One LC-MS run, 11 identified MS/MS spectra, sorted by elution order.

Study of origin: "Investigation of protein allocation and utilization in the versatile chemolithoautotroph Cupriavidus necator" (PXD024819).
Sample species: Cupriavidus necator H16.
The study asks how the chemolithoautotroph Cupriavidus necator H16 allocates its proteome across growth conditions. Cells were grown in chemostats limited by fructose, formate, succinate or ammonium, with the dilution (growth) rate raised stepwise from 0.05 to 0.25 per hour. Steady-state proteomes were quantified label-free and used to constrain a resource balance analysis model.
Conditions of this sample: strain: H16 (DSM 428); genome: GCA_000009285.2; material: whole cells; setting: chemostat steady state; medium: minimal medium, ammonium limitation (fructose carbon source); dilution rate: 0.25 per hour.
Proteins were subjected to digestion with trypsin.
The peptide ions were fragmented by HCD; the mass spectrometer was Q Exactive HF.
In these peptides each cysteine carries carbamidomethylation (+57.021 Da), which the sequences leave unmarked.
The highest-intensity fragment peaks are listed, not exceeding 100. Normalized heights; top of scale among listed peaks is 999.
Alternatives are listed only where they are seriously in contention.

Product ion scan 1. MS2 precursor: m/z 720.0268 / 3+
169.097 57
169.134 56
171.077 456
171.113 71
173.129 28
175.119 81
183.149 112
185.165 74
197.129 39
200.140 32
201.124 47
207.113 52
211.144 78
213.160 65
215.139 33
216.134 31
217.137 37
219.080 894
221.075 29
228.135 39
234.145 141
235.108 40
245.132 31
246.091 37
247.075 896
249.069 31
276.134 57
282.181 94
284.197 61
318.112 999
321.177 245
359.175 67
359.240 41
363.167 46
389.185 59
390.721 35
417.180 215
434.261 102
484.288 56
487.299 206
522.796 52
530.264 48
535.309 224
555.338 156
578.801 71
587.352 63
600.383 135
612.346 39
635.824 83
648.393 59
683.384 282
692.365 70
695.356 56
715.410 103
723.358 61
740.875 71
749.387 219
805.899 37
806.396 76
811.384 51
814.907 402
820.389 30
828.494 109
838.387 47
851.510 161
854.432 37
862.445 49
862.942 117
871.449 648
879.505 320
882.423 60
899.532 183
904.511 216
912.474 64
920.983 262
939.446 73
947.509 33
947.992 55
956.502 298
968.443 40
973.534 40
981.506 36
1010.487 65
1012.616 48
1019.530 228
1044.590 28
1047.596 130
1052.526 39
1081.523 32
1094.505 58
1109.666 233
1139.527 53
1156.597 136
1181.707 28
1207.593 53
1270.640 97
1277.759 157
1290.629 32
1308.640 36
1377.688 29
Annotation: 234.145 y_2, 321.177 y_3, 434.261 y_4, 535.309 y_5, 648.393 y_6, 904.511 y_9, 1019.530 y_10, 1156.597 y_11, 578.801 y_11^2, 1270.640 y_12, 635.824 y_12^2, 692.365 y_13^2, 749.387 y_14^2, 814.907 y_15^2, 871.449 y_16^2, 920.983 y_17^2, 956.502 y_18^2, 247.075 b_2, 318.112 b_3, 417.180 b_4, 530.264 b_5, 1139.527 b_10, 216.134 y_2-H2O, 740.875 y_14-NH3^2, 805.899 y_15-H2O^2, 806.396 y_15-NH3^2, 862.445 y_16-H2O^2, 862.942 y_16-NH3^2, 912.474 y_17-NH3^2, 947.992 y_18-NH3^2, 219.080 a_2, 389.185 a_4, 171.113 internal AV, 173.129 internal LS-CO, 185.165 internal VL-CO, 197.129 internal IT-H2O, 200.140 internal NL-CO, 201.124 internal LS, 213.160 internal VL, 215.139 internal IT, 217.137 internal LM-CO, 228.135 internal NL, 245.132 internal LM, 246.091 internal MN, 284.197 internal AVL, 359.175 internal LMN
Top candidate: DMAVLMNLNHN[+0.9840]GQAITLSSK (99%)
Modified residues: deamidation on N11; Source protein: ABC-type transporter, periplasmic component: NitT family (H16_A0359, Q0KER1)

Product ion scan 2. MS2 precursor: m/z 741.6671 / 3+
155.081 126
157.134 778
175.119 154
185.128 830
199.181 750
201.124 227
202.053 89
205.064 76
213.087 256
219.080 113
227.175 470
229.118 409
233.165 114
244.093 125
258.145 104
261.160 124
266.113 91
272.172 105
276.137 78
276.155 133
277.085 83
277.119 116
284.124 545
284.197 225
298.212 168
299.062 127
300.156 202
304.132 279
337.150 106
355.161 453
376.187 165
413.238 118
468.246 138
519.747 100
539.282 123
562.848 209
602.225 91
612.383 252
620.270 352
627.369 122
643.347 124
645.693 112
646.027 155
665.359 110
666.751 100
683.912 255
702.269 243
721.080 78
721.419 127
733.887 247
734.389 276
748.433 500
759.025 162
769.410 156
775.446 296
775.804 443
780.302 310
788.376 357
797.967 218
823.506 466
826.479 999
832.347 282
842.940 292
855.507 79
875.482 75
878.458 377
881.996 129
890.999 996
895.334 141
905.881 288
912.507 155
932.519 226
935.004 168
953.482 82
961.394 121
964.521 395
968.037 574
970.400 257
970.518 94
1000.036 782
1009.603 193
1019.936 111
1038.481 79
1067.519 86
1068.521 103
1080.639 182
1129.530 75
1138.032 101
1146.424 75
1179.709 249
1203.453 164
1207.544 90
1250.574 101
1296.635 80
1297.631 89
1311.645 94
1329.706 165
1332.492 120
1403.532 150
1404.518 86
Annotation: 276.155 y_2, 620.270 y_5, 780.302 y_6, 895.334 y_7, 1146.424 y_9, 1203.453 y_10, 602.225 y_10^2, 1332.492 y_11, 666.751 y_11^2, 1403.532 y_12, 702.269 y_12^2, 775.804 y_13^2, 832.347 y_14^2, 905.881 y_15^2, 970.400 y_16^2, 1019.936 y_17^2, 185.128 b_2, 284.197 b_3, 413.238 b_4, 258.145 y_2-H2O, 961.394 y_16-H2O^2, 1311.645 b_12-NH3, 157.134 a_2, 376.187 internal VEF
Top candidate: ALVEFLFAEGNHN[+0.9840]CPSCEK (95%)
Modified residues: deamidation on N13; Source protein: NAD-reducing hydrogenase HoxS subunit gamma (hoxU, P22318)

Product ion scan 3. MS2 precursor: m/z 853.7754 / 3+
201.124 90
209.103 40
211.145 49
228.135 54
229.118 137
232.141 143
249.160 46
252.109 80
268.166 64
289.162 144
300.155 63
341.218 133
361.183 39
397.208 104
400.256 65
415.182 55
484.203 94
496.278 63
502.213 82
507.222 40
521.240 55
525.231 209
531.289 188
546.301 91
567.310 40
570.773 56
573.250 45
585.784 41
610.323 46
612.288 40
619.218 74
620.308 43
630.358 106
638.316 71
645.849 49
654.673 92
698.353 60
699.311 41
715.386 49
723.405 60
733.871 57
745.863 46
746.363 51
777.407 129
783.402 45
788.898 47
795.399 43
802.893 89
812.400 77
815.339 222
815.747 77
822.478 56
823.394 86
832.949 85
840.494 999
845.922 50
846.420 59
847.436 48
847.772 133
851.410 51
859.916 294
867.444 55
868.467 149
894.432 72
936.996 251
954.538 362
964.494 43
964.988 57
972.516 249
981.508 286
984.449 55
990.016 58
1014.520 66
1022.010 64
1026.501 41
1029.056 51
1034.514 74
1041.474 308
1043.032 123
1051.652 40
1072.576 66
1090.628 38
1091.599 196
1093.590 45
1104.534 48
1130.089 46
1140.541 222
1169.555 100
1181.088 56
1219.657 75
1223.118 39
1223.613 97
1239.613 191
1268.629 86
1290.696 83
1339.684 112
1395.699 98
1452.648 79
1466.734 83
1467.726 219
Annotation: 232.141 y_2, 361.183 y_3, 531.289 y_5, 630.358 y_6, 840.494 y_8, 954.538 y_9, 1091.599 y_10, 546.301 y_10^2, 1219.657 y_11, 1290.696 y_12, 645.849 y_12^2, 832.949 y_15^2, 868.467 y_16^2, 936.996 y_17^2, 972.516 y_18^2, 1029.056 y_19^2, 1072.576 y_20^2, 1130.089 y_21^2, 777.407 y_22^3, 1223.118 y_23^2, 815.747 y_23^3, 229.118 b_2, 300.155 b_3, 415.182 b_4, 502.213 b_5, 823.394 b_8, 894.432 b_9, 1169.555 b_11, 1268.629 b_12, 1467.726 b_14, 802.893 b_15^2, 859.916 b_16^2, 964.988 b_18^2, 1014.520 b_19^2, 1043.032 b_20^2, 822.478 y_8-H2O, 484.203 b_5-H2O, 851.410 b_16-NH3^2, 1034.514 b_20-NH3^2, 201.124 a_2, 795.399 a_8, 847.436 p-H2O^3, 847.772 p-NH3^3, 209.103 internal AH, 211.145 internal PL, 228.135 internal QV, 252.109 internal HN, 1223.613 y_23^2 13C
Top candidate: IDADSIAHAFQVAQHNPLVGLEGR as its M+1 isotope (99%)
Modified residues: none; Source protein: DUF1688 family protein (H16_B1596, Q0K0U3)

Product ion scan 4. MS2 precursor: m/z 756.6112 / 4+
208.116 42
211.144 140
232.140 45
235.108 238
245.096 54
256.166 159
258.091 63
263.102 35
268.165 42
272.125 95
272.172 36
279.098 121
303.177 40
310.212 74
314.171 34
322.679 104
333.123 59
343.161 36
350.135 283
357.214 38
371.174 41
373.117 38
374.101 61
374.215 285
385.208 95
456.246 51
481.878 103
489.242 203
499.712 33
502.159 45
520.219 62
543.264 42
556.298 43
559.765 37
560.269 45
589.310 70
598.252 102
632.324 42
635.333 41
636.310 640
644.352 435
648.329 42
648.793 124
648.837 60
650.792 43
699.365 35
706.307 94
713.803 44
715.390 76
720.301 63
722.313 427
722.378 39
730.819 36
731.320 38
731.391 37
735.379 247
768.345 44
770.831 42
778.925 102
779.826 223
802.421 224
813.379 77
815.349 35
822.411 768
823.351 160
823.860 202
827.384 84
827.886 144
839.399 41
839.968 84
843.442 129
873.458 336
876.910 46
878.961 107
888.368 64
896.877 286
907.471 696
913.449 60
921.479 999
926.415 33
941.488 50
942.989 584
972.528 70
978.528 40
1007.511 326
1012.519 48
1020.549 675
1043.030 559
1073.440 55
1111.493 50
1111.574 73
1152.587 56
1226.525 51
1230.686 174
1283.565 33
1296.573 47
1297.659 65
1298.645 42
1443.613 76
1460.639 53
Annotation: 232.140 y_2, 303.177 y_3, 374.215 y_4, 489.242 y_5, 636.310 y_6, 735.379 y_7, 822.411 y_8, 921.479 y_9, 1020.549 y_10, 1230.686 y_12, 235.108 b_2, 350.135 b_3, 720.301 b_6, 1460.639 b_13, 730.819 b_13^2, 823.351 b_15^2, 896.877 b_16^2, 888.368 b_16-NH3^2, 310.212 internal PLV, 333.123 internal CAT, 371.174 internal PCL, 373.117 internal DPC, 731.320 b_13^2 13C
Top candidate: AYDPCLSCATHALGQM[+15.9949]PLVVSVFDAAGR as its M+1 isotope (99%)
Modified residues: oxidation on M16; Source protein: NAD-reducing hydrogenase HoxS subunit beta (hoxH, P22320)

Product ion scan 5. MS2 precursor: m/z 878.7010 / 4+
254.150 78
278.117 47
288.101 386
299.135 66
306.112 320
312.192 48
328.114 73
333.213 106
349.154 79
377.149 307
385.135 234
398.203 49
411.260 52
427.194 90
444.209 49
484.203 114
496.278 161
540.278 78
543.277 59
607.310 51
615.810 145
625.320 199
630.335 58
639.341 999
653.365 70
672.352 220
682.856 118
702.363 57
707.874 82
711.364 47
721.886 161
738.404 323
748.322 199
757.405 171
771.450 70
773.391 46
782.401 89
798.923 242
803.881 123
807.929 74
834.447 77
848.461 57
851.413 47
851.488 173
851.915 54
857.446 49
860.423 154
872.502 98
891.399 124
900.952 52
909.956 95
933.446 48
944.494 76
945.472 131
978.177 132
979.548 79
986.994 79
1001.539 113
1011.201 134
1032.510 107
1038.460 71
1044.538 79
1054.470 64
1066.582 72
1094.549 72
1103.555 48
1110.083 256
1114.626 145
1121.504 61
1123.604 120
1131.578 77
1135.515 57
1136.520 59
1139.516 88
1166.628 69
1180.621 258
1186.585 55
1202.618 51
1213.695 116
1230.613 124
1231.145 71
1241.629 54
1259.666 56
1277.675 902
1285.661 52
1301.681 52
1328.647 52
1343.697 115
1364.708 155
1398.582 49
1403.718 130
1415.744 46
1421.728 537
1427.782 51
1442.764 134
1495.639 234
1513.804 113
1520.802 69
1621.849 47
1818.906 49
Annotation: 333.213 y_3, 496.278 y_4, 625.320 y_5, 738.404 y_6, 851.488 y_7, 979.548 y_8, 1066.582 y_9, 1123.604 y_10, 1180.621 y_11, 1277.675 y_12, 639.341 y_12^2, 1364.708 y_13, 682.856 y_13^2, 1421.728 y_14, 711.364 y_14^2, 1520.802 y_15, 1621.849 y_16, 306.112 b_3, 377.149 b_4, 803.881 b_15^2, 860.423 b_16^2, 1818.906 b_17, 909.956 b_17^2, 945.472 b_18^2, 607.310 y_5-H2O, 1259.666 y_12-H2O, 630.335 y_12-H2O^2, 1403.718 y_14-H2O, 702.363 y_14-H2O^2, 288.101 b_3-H2O, 851.413 b_16-H2O^2, 851.915 b_16-NH3^2, 900.952 b_17-H2O^2, 986.994 b_19-H2O^2, 278.117 a_3, 349.154 a_4, 299.135 internal GSPG, 312.192 internal PTL, 411.260 internal PTLV, 427.194 internal PGGSQ, 540.278 internal PGGSQI
Top candidate: SSMAPTLVFDRESGQLVATVGSPGGSQIIEYVSK as its M+1 isotope (99%)
Modified residues: none; Source protein: Glutathione hydrolase proenzyme (ggt, Q0KCN2)

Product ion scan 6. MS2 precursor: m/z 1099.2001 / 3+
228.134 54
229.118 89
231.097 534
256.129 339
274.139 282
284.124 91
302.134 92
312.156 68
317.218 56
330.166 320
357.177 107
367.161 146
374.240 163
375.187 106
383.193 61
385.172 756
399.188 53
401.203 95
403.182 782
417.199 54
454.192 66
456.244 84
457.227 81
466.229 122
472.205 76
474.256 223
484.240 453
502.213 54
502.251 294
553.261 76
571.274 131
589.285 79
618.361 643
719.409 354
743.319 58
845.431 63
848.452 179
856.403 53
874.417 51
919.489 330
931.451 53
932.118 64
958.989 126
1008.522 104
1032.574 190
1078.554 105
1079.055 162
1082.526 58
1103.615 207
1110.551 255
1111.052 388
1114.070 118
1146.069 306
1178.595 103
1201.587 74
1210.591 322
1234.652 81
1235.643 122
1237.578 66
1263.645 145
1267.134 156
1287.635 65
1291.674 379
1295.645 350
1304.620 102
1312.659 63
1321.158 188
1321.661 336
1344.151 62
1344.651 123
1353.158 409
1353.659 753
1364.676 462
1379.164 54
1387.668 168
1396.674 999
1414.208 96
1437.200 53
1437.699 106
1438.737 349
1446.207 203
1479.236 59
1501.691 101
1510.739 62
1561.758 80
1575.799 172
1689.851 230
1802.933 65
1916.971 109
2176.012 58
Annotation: 317.218 y_3, 374.240 y_4, 618.361 y_6, 719.409 y_7, 848.452 y_8, 919.489 y_9, 1032.574 y_10, 1103.615 y_11, 1234.652 y_12, 1291.674 y_13, 1438.737 y_14, 1575.799 y_15, 1689.851 y_16, 845.431 y_16^2, 1802.933 y_17, 1916.971 y_18, 958.989 y_18^2, 1008.522 y_19^2, 1110.551 y_21^2, 1146.069 y_22^2, 1210.591 y_23^2, 1267.134 y_24^2, 1295.645 y_25^2, 1353.158 y_26^2, 1396.674 y_27^2, 1446.207 y_28^2, 1510.739 y_29^2, 274.139 b_3, 403.182 b_4, 502.251 b_5, 589.285 b_6, 874.417 b_9, 1078.554 y_21-CH4SO^2, 1114.070 y_22-CH4SO^2, 1178.595 y_23-CH4SO^2, 1201.587 y_23-H2O^2, 1263.645 y_25-CH4SO^2, 1321.158 y_26-CH4SO^2, 1344.151 y_26-H2O^2, 1344.651 y_26-NH3^2, 1364.676 y_27-CH4SO^2, 1387.668 y_27-H2O^2, 1414.208 y_28-CH4SO^2, 1437.200 y_28-H2O^2, 1437.699 y_28-NH3^2, 256.129 b_3-H2O, 385.172 b_4-H2O, 484.240 b_5-H2O, 571.274 b_6-H2O, 743.319 b_8-H2O, 856.403 b_9-H2O, 375.187 a_4, 474.256 a_5, 228.134 internal NI, 229.118 internal EV, 231.097 internal TE, 284.124 internal ATE-H2O, 302.134 internal ATE, 312.156 internal TEV-H2O, 330.166 internal TEV, 399.188 internal AETP, 401.203 internal ATEV, 417.199 internal TEVS, 1079.055 y_21-CH4SO^2 13C, 1111.052 y_21^2 13C, 1321.661 y_26-CH4SO^2 13C, 1353.659 y_26^2 13C
Top candidate: TATEVSN[+0.9840]GLEAGM[+15.9949]VNINHFGMALAETPFGGIK as its M+2 isotope (90%)
Modified residues: deamidation on N7 and oxidation on M13; Source protein: NAD-dependent succinate-semialdehyde dehydrogenase (gabD4, Q0JZI5)

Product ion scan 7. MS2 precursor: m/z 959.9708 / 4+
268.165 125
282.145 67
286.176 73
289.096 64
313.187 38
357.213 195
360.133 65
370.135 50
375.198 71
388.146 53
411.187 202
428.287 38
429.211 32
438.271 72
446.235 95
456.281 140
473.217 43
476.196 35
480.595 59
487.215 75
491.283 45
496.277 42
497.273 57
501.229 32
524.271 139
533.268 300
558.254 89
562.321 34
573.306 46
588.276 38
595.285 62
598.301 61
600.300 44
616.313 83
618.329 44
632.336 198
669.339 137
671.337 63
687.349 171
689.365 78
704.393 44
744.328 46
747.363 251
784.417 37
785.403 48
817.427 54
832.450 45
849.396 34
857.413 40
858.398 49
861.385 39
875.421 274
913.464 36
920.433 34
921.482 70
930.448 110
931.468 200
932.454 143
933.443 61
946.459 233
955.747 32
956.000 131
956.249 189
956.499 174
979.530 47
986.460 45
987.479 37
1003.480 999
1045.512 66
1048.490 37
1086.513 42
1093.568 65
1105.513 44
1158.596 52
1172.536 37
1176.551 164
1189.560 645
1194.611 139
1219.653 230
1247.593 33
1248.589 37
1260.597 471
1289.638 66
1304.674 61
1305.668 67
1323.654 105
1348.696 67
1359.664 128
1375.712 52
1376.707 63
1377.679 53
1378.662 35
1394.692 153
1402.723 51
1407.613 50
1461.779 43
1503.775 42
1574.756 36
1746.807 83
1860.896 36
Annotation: 375.198 y_3, 446.235 y_4, 533.268 y_5, 632.336 y_6, 747.363 y_7, 875.421 y_8, 946.459 y_9, 1003.480 y_10, 1189.560 y_11, 595.285 y_11^2, 1260.597 y_12, 1359.664 y_13, 1574.756 y_15, 1746.807 y_17, 930.448 y_18^2, 286.176 b_3, 357.213 b_4, 456.281 b_5, 616.313 b_6, 687.349 b_7, 931.468 b_9, 1304.674 b_12, 1375.712 b_13, 1503.775 b_14, 429.211 y_4-NH3, 857.413 y_8-H2O, 858.398 y_8-NH3, 986.460 y_10-NH3, 1172.536 y_11-NH3, 671.337 y_13-H2O^2, 268.165 b_3-H2O, 438.271 b_5-H2O, 598.301 b_6-H2O, 669.339 b_7-H2O, 913.464 b_9-H2O, 428.287 a_5, 289.096 internal QC, 313.187 internal LAQ, 360.133 internal AQC, 388.146 internal N[+0.9840]GSQ, 473.217 internal LAQC, 476.196 internal CAPF, 573.306 internal PYLAQ, 618.329 internal PFPYL, 689.365 internal PFPYLA, 1305.668 b_12 13C, 1376.707 b_13 13C
Top candidate: ATLAVCAPFPYLAQCQALLN[+0.9840]GSQVAWGAQDVSAEAR as its M+2 isotope (90%)
Modified residues: deamidation on N20; Source protein: Triosephosphate isomerase (tpiA, Q0KCT2)

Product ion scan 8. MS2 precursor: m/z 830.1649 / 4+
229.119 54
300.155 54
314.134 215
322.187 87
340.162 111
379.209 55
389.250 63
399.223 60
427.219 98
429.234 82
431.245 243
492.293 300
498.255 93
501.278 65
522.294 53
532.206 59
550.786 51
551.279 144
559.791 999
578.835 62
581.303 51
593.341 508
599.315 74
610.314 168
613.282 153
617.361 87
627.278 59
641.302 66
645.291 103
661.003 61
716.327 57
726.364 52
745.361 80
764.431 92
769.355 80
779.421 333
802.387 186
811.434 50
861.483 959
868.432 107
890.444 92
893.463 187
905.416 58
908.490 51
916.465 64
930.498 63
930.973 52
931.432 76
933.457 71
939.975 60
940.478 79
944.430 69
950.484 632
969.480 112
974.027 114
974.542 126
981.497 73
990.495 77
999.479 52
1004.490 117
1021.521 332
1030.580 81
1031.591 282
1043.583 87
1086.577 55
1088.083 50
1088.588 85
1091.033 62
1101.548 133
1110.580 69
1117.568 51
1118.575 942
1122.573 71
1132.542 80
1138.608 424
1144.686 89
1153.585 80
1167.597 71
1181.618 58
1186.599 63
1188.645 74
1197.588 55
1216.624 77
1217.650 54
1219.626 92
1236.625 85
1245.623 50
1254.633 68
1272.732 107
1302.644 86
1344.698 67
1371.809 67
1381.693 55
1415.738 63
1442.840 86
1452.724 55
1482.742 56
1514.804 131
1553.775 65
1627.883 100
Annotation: 322.187 y_2, 492.293 y_4, 593.341 y_5, 779.421 y_6, 893.463 y_7, 950.484 y_8, 1021.521 y_9, 1118.575 y_10, 559.791 y_10^2, 1219.626 y_11, 610.314 y_11^2, 1186.599 y_23^2, 532.206 b_5, 645.291 b_6, 716.327 b_7, 944.430 b_9, 999.479 b_20^2, 933.457 y_8-NH3, 1004.490 y_9-NH3, 1101.548 y_10-NH3, 550.786 y_10-H2O^2, 551.279 y_10-NH3^2, 627.278 b_6-H2O, 229.119 internal DL, 300.155 internal DLA, 314.134 internal PTD, 340.162 internal PAGN, 427.219 internal PTDL, 498.255 internal PTDLA, 613.282 internal PTDLAD
Top candidate: MSPTDLADLSSATLTHLAN[+0.9840]GVTPAGNWTGLFR as its M+2 isotope (90%)
Modified residues: deamidation on N19; Source protein: Copper resistance protein A, multi-copper oxidase (copA, Q0JZ57)

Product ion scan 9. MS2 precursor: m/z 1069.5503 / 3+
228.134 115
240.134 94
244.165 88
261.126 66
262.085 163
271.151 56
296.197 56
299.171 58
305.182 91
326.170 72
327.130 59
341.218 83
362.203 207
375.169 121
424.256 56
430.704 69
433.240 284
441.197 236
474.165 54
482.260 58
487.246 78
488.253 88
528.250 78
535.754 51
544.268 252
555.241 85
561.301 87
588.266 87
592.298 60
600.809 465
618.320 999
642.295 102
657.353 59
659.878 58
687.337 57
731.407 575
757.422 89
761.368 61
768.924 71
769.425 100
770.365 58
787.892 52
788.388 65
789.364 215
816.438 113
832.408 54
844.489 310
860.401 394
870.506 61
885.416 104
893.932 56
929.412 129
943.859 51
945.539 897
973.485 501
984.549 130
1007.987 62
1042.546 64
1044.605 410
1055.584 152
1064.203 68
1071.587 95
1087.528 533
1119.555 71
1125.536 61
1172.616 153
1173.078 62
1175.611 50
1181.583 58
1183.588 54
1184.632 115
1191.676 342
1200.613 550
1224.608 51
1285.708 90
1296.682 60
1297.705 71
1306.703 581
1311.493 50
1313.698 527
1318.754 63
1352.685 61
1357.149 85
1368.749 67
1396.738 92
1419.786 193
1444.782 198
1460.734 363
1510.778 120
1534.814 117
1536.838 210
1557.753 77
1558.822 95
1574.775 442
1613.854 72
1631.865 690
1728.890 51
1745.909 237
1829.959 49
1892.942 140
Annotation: 305.182 y_3, 362.203 y_4, 433.240 y_5, 561.301 y_6, 618.320 y_7, 731.407 y_8, 844.489 y_9, 945.539 y_10, 1044.605 y_11, 1191.676 y_12, 1306.703 y_13, 1419.786 y_14, 1534.814 y_15, 1631.865 y_16, 816.438 y_16^2, 1745.909 y_17, 1892.942 y_18, 271.151 b_2, 528.250 b_4, 642.295 b_5, 789.364 b_6, 860.401 b_7, 430.704 b_7^2, 973.485 b_8, 487.246 b_8^2, 1087.528 b_9, 544.268 b_9^2, 1200.613 b_10, 600.809 b_10^2, 1313.698 b_11, 657.353 b_11^2, 1460.734 b_12, 1574.775 b_13, 787.892 b_13^2, 893.932 b_15^2, 1007.987 b_17^2, 1181.583 b_20^2, 1613.854 y_16-H2O, 1728.890 y_17-NH3, 535.754 b_9-NH3^2, 1183.588 b_10-NH3, 592.298 b_10-NH3^2, 1396.738 b_12-CH4SO, 1510.778 b_13-CH4SO, 1557.753 b_13-NH3, 885.416 b_15-NH3^2, 761.368 a_6, 832.408 a_7, 1172.616 a_10, 1285.708 a_11, 228.134 internal LN, 261.126 internal LM[+15.9949], 262.085 internal M[+15.9949]N, 299.171 internal ALN, 326.170 internal PDI, 327.130 internal NPD, 341.218 internal LNL, 375.169 internal LM[+15.9949]N, 441.197 internal PDID, 474.165 internal M[+15.9949]NPD, 488.253 internal NLLM[+15.9949], 588.266 internal PDIDF, 687.337 internal PDIDFV, 788.388 b_13^2 13C
Top candidate: NREQNFALNLLM[+15.9949]NPDIDFVTLLGQAGTGK as its M+1 isotope (99%)
Modified residues: oxidation on M12; Source protein: PhoH family protein (H16_A2270, Q0K9F4)

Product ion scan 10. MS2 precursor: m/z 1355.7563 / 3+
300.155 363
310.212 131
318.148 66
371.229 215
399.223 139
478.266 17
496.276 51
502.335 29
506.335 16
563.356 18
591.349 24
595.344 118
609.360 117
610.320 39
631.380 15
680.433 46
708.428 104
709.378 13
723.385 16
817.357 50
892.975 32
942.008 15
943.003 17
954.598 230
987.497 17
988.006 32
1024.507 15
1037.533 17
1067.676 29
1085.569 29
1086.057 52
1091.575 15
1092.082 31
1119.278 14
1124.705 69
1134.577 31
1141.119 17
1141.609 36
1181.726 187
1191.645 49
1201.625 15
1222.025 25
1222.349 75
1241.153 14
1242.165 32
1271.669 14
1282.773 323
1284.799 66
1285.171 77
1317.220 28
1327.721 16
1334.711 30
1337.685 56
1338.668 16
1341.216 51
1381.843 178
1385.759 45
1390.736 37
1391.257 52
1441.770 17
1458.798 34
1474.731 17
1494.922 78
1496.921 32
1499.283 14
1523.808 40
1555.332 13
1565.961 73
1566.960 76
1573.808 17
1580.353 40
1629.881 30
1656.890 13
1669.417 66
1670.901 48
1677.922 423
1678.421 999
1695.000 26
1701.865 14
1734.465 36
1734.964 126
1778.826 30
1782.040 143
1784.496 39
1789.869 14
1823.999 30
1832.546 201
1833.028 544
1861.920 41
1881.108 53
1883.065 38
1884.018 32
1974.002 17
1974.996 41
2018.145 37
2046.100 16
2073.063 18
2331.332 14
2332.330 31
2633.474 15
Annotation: 502.335 y_4, 631.380 y_5, 954.598 y_8, 1067.676 y_9, 1124.705 y_10, 1181.726 y_11, 1282.773 y_12, 1381.843 y_13, 1494.922 y_14, 1565.961 y_15, 1695.000 y_16, 1782.040 y_17, 1881.108 y_18, 2018.145 y_19, 2331.332 y_22, 1458.798 y_27^2, 1677.922 y_31^2, 1734.465 y_32^2, 300.155 b_3, 399.223 b_4, 496.276 b_5, 595.344 b_6, 708.428 b_7, 1091.575 b_20^2, 1141.119 b_21^2, 1341.216 b_25^2, 1390.736 b_26^2, 1669.417 y_31-NH3^2, 1823.999 y_34-NH3^2, 478.266 b_5-H2O, 371.229 a_4, 680.433 a_7, 310.212 internal PVI, 506.335 internal PVIPV, 723.385 internal PVLEFH, 1092.082 b_20^2 13C, 1566.960 y_15 13C, 1678.421 y_31^2 13C, 1734.964 y_32^2 13C, 2332.330 y_22 13C
Top candidate: LADVPVIPVLEFHSVDEALHVSEALVTGGLPLLEITLR as its M+3 isotope (99%)
Modified residues: none; Source protein: 2-dehydro-3-deoxy-phosphogluconate aldolase (eda, Q0K1X1)

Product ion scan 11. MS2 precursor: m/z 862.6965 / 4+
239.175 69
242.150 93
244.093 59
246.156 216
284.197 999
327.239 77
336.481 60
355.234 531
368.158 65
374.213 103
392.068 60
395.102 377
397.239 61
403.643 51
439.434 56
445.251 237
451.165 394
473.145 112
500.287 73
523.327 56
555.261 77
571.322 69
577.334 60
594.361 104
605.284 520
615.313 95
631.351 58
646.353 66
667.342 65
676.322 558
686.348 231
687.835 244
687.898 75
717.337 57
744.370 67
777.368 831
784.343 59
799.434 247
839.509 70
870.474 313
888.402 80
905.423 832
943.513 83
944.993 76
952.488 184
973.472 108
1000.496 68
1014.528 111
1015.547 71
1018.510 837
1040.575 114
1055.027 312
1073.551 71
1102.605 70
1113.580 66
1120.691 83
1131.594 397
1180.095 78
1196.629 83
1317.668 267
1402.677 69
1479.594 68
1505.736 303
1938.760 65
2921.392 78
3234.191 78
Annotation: 246.156 y_2, 374.213 y_3, 445.251 y_4, 605.284 y_5, 676.322 y_6, 777.368 y_7, 905.423 y_8, 1018.510 y_9, 1131.594 y_10, 1317.668 y_11, 1505.736 y_13, 284.197 b_3, 355.234 b_4, 523.327 b_6, 594.361 b_7, 1040.575 b_11, 888.402 y_8-NH3, 1000.496 y_9-H2O, 1113.580 y_10-H2O, 744.370 y_13-H2O^2, 327.239 a_4, 242.150 internal LQ, 500.287 internal PAAFI, 615.313 internal PAAFID
Top candidate: GLLAPAAFIDALAGSSIASDVGMWLLQTACAQAR as its M+2 isotope (90%)
Modified residues: only the fixed ones; Source protein: Bifunctional diguanylate cyclase/phosphodiesterase (H16_B2043, Q0JZJ9)